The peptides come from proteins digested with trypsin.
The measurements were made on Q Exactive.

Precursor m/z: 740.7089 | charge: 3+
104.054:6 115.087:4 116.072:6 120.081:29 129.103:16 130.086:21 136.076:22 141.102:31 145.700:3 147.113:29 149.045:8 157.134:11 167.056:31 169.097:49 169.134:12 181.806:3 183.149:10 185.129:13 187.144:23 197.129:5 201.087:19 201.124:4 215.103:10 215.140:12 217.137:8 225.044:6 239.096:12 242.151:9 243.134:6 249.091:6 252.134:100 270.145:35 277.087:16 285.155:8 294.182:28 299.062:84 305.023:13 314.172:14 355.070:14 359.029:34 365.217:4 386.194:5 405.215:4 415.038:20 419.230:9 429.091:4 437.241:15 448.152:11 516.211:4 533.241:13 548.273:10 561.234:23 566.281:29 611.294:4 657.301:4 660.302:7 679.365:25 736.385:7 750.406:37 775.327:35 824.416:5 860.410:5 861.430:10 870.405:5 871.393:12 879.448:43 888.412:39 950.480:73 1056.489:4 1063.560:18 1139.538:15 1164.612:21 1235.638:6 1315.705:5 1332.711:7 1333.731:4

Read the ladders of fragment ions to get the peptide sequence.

The precursor has m/z 740.7089 and charge 3+, which gives a neutral mass of 2219.105 Da.

From the C-terminus, the y series, with water plus one proton (19.018) as its origin:
y1 147.113: +128.095 = K
y2 294.182: +147.069 = F
y3 437.241: +143.059 = E(+14.02)
y4 566.281: +129.040 = E
y5 679.365: +113.084 = L/I
y6 750.406: +71.041 = A
y7 879.448: +129.042 = E
y8 950.480: +71.032 = A
y9 1063.560: +113.080 = L/I
y10 1164.612: +101.052 = T
y11 1235.638: +71.026 = A
Last y ion to whole peptide (MH+): 984.47 = a gap (residues unknown)

b ions in order from the N-terminus, measured from a proton (1.007):
b2 277.087: +276.080 = possibly E + M(+15.99) (order not shown)
b4 448.152: +171.065 = possibly G + N (order not shown)
b5 561.234: +113.082 = L/I
b6 660.302: +99.068 = V
b7 775.327: +115.025 = D
b8 888.412: +113.085 = L/I
b10 1056.489: +168.077 = possibly A + P (order not shown)

From b 888.412, y 1235.638 and the neutral mass: 97.07 = P

Partial sequence: [276.080 Da][171.065 Da]LVDLPATLAEALEE[Methyl]FK. Leu and Ile weigh the same, so both are written L.

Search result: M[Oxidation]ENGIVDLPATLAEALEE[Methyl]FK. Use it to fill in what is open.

276.080 = M[Oxidation]E (calculated 276.078)
171.065 = NG (calculated 171.064)
Whole peptide: calculated 2219.103 Da, measured 2219.105.

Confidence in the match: very likely
Fragment matches:
  104.054 imm. M
  120.081 imm. F
  129.103 y1-H2O
  130.086 y1-NH3
  141.102 int. PA-CO
  147.113 y1
  157.134 int. LA-CO
  169.097 int. PA
  185.129 int. LA
  187.144 int. TL-CO
  197.129 int. TL-H2O
  201.087 int. AE
  215.103 int. VD
  215.140 int. TL
  243.134 int. LE
  249.091 a2
  252.134 int. PAT-H2O
  270.145 int. PAT
  277.087 b2
  285.155 int. NGI
  294.182 y2
  314.172 int. LAE
  386.194 int. LEE[Methyl]
  419.230 y3-H2O
  437.241 y3
  448.152 b4
  533.241 a5
  548.273 y4-H2O
  561.234 b5
  566.281 y4
  660.302 b6
  679.365 y5
  750.406 y6
  775.327 b7
  824.416 b8-CH4SO
  861.430 y7-H2O
  870.405 b8-H2O
  871.393 b8-NH3
  879.448 y7
  888.412 b8
  950.480 y8
  1056.489 b10
  1063.560 y9
  1139.538 b11-H2O
  1164.612 y10
  1235.638 y11
  1332.711 y12